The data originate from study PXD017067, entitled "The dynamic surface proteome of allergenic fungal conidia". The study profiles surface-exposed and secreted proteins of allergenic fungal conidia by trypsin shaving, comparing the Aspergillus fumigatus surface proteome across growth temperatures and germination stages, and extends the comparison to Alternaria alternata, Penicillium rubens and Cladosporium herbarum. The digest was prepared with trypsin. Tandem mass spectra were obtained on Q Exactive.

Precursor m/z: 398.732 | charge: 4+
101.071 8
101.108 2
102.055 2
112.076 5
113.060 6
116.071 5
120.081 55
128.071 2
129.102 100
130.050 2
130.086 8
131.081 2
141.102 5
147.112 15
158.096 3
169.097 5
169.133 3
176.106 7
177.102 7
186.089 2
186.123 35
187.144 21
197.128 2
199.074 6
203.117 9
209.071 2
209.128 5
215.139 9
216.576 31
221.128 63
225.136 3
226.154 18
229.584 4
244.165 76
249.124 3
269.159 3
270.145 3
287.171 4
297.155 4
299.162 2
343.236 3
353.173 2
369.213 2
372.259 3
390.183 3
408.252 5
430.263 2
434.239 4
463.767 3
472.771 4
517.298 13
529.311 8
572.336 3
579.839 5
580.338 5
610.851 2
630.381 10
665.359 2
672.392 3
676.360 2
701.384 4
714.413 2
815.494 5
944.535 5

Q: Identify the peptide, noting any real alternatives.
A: TFGKTIEGKLSSVPK
Certainty: firm
Could also be: none in contention

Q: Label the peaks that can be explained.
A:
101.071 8 n/a
101.108 2 immonium K
102.055 2 immonium E
112.076 5 n/a
113.060 6 n/a
116.071 5 n/a
120.081 55 immonium F
128.071 2 n/a
129.102 100 y1-H2O
130.050 2 n/a
130.086 8 y1-NH3
131.081 2 n/a
141.102 5 n/a
147.112 15 y1
158.096 3 n/a
169.097 5 n/a
169.133 3 int. VP-CO
176.106 7 n/a
177.102 7 n/a
186.089 2 n/a
186.123 35 int. GK
187.144 21 int. TI-CO
197.128 2 int. VP
199.074 6 n/a
203.117 9 n/a
209.071 2 n/a
209.128 5 n/a
215.139 9 int. TI
216.576 31 n/a
221.128 63 a2
225.136 3 n/a
226.154 18 y2-H2O
229.584 4 n/a
244.165 76 y2
249.124 3 b2
269.159 3 int. GKT-H2O
270.145 3 n/a
287.171 4 int. GKT
297.155 4 n/a
299.162 2 n/a
343.236 3 y3
353.173 2 n/a
369.213 2 n/a
372.259 3 n/a
390.183 3 n/a
408.252 5 y8^2
430.263 2 y4
434.239 4 b4
463.767 3 y9-H2O^2
472.771 4 y9^2
517.298 13 y5
529.311 8 y10^2
572.336 3 n/a
579.839 5 y11^2
580.338 5 y11^2 isotope
610.851 2 n/a
630.381 10 y6
665.359 2 n/a
672.392 3 y13^2
676.360 2 n/a
701.384 4 n/a
714.413 2 n/a
815.494 5 y8
944.535 5 y9

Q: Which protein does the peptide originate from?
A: Extracellular serine-threonine rich protein (AFUA_3G13110, Q4WYI0, Aspergillus fumigatus), residues 79 to 93.